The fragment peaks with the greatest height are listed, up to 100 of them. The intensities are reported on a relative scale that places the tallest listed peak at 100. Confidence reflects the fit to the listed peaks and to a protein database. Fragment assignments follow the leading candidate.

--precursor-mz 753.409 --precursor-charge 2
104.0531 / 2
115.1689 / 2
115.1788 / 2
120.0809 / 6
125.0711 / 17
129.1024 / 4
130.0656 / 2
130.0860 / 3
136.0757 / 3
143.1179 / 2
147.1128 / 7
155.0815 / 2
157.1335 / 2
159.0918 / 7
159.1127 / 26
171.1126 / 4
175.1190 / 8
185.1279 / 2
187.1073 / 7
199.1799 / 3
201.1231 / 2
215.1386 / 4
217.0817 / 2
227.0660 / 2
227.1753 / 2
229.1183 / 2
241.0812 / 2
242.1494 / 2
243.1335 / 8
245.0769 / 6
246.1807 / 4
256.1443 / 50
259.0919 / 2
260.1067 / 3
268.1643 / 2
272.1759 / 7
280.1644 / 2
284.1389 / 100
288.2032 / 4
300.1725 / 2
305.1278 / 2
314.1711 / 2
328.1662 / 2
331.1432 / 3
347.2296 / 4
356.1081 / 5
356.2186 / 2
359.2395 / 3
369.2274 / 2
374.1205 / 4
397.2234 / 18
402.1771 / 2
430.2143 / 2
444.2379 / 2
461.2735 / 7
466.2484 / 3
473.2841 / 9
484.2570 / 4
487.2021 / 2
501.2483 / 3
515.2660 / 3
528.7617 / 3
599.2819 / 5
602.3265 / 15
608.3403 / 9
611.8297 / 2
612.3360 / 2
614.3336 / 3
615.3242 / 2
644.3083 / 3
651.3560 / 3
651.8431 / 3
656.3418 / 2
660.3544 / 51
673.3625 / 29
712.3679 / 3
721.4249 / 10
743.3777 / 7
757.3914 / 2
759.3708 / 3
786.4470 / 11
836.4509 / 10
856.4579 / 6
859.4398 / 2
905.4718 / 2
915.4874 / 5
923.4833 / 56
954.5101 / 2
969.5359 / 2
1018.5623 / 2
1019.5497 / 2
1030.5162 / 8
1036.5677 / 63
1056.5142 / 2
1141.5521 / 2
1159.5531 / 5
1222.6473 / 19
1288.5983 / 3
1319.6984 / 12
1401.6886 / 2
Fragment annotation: none made
Possible peptides: none found
Measured neutral mass: 1504.803 Da

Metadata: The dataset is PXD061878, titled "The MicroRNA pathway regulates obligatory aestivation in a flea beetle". Species of origin: Psylliodes chrysocephalus. Recorded for this sample: material: whole body, adult females (pool of 4). For digestion, trypsin was used. The measurements used Q Exactive as the mass spectrometer and HCD for fragmentation.